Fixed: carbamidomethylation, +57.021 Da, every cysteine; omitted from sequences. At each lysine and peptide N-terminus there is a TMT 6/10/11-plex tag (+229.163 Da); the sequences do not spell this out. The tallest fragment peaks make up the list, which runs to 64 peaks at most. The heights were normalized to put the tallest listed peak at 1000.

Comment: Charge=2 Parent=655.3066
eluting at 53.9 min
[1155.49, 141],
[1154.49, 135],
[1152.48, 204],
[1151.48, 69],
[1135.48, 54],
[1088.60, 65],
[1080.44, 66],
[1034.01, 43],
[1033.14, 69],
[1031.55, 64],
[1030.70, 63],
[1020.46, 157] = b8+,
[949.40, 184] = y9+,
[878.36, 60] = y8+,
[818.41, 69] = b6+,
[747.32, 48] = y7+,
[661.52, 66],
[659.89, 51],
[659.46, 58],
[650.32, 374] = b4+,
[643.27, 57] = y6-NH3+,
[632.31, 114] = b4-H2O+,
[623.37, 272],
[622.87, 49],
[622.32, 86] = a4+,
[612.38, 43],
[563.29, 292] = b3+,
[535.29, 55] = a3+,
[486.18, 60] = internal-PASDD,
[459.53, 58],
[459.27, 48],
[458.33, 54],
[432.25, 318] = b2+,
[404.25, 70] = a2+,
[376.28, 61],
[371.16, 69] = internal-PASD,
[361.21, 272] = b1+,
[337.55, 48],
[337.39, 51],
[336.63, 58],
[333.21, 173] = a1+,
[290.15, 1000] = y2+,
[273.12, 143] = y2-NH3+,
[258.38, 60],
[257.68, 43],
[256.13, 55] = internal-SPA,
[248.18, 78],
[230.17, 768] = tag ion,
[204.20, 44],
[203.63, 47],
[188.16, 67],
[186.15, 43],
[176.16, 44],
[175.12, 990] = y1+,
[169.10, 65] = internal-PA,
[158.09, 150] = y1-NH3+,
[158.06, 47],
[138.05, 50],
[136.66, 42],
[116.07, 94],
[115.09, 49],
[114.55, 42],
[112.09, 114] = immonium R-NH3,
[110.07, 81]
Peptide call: MAMSPASDDR (prob. 99%)
Modifications: only the fixed ones; Chemical formula: C49[13C]4H89N14[15N]O19S2; Monoisotopic mass: 1308.6005 Da; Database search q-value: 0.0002; Protein match: Glypican-1 (Gpc1, Q9QZF2); Precursor neutral mass: 1308.599 Da; Order taken from the database: P5-A6, S7-D8

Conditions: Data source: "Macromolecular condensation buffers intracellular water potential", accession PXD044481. Taxonomy: Mus musculus. Sample conditions: material: primary lung fibroblasts; tmt channels: control, hypoosmotic, hyperosmotic, low temperature, high temperature (duplicates) mixed in one run. Digested with trypsin. The fragmentation method was HCD, and the measurements were made on Q Exactive.